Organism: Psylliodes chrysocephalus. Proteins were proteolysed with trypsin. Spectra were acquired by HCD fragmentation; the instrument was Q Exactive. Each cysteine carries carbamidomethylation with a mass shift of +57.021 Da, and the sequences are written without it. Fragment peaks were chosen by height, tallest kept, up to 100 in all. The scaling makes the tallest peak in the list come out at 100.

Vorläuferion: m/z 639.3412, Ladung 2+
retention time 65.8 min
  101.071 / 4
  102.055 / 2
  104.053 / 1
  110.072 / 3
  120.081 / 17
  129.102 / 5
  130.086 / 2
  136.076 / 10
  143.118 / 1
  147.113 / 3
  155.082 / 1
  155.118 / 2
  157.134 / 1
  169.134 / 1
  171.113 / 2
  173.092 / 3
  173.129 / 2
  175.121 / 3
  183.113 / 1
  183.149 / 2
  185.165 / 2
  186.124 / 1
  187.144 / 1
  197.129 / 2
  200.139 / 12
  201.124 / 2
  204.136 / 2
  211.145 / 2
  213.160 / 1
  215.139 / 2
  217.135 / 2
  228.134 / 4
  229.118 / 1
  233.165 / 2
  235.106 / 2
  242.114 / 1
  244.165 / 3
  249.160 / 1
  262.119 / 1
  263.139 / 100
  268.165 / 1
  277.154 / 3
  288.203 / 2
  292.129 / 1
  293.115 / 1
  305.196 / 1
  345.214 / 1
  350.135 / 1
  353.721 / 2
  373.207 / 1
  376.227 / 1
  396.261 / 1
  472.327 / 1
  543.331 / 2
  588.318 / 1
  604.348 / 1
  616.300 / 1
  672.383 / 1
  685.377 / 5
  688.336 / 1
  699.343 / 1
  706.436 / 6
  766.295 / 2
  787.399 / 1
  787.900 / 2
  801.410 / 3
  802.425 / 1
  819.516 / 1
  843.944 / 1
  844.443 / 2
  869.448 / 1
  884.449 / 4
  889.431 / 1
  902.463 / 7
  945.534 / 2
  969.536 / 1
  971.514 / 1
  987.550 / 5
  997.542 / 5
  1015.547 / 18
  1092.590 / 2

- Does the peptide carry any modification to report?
  The answer is no.

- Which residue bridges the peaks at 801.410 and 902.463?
  The residue mass of threonine (T) is 101.048, which matches the gap of 101.053.

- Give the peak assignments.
  y2 (263.139); y3 (376.227); b2 (186.124); b4 (396.261); b5 (543.331); b7 (801.410); b8 (902.463); b9 (1015.547); b8-H2O (884.449); b9-H2O (997.542); a9 (987.550); int(GP) (155.082); int(PL-CO) (183.149); int(TL-CO) (187.144); int(TL-H2O) (197.129); int(PL) (211.145); int(TL) (215.139); int(GPL) (268.165); int(PLFEE) (616.300); imm E (102.055); imm F (120.081)

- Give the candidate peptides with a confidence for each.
  KGPLFEETLPF - high, 99%

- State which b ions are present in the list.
  b2, b4, b5, b7, b8 and b9.

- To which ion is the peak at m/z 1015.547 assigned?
  The signal at m/z 1015.547 corresponds to b9, namely the first 9 residues (KGPLFEETL), charge 1+.

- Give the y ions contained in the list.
  y2 and y3.